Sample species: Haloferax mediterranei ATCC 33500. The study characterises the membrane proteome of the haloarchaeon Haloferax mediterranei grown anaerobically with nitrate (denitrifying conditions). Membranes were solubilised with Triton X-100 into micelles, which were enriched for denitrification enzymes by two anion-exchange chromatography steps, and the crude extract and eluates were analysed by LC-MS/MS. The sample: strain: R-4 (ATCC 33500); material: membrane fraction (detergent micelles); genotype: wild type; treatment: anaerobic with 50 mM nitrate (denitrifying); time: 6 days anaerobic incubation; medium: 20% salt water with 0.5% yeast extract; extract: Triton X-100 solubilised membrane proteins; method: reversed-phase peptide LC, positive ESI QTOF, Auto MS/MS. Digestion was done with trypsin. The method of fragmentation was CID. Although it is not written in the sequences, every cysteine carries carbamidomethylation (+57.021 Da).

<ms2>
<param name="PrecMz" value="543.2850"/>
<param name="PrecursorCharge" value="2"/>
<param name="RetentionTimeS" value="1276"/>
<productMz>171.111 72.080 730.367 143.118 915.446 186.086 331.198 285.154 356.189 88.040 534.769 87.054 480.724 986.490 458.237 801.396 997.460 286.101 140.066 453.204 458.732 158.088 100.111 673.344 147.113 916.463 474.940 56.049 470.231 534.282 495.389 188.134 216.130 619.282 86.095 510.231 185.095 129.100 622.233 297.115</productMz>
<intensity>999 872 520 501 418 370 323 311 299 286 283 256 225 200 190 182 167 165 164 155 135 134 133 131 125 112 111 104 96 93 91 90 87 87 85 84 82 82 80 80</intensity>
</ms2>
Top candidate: VANAGNLDPSK [99%]
PTMs: none | Molecular formula: C45H76N14O17 | Precursor mass error: +3.8 ppm | Residues the ladder does not order: N6-D8, P9-S10
What each peak is: imm V = 72.080; imm L/I = 86.095; imm N = 87.054; imm D = 88.040; y1-H2O = 129.100; a2 = 143.118; y1 = 147.113; b2 = 171.111; internal AN = 186.086; y2-H2O = 216.130; b3 = 285.154; y3 = 331.198; b4 = 356.189; y9^2 = 458.237; b6-NH3 = 510.231; parent-H2O^2 = 534.282; parent-NH3^2 = 534.769; y6 = 673.344; y7 = 730.367; y8 = 801.396; y9 = 915.446; y10 = 986.490